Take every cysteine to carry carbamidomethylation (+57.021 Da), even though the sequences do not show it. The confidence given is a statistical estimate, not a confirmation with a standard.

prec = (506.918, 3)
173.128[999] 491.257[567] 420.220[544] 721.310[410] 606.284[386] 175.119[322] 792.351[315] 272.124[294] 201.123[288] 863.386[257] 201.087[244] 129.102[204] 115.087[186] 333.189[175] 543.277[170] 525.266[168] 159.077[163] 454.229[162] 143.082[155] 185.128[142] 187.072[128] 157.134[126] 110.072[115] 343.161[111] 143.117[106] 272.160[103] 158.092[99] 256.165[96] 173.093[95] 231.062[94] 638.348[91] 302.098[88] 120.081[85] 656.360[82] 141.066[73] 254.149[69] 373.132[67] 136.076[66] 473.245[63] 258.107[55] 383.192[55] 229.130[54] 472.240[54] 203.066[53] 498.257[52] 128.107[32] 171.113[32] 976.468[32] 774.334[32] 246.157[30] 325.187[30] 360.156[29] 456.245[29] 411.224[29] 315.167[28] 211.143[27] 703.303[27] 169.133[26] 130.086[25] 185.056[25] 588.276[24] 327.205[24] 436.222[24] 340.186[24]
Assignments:
ion	m/z
y1	175.119
y2	246.157
y3	333.189
y4	420.220
y5	491.257
y6	606.284
y7	721.310
y8	792.351
y9	863.386
y10	976.468
b2	201.123
b3	272.160
b5	472.240
b6	543.277
b7	656.360
y1-NH3	158.092
y2-NH3	229.130
y5-H2O	473.245
y6-H2O	588.276
y7-H2O	703.303
y8-H2O	774.334
b3-H2O	254.149
b4-H2O	383.192
b5-H2O	454.229
b6-H2O	525.266
b7-H2O	638.348
a2	173.128
internal AA-CO	115.087
internal AS-H2O	141.066
internal AA	143.082
internal LA-CO	157.134
internal AS	159.077
internal AE-CO	173.093
internal LA	185.128
internal AD	187.072
internal AE	201.087
internal DD-CO	203.066
internal DD	231.062
internal AAL	256.165
internal AAD	258.107
internal AEA	272.124
internal ADD	302.098
internal AALA	327.205
internal AEAA	343.161
internal AADD	373.132
Ranked matches:
- SLAEAALAADDASSAR (confidence 99%)
Modified residues: none
Formula: C61H103N19O26
Cleavages seen: 13 of 15
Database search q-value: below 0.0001
Measured neutral mass: 1517.732 Da

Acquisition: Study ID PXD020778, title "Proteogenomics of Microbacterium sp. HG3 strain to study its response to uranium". Taxonomy: Microbacterium sp. The sample was digested using trypsin. The instrument was Q Exactive HF.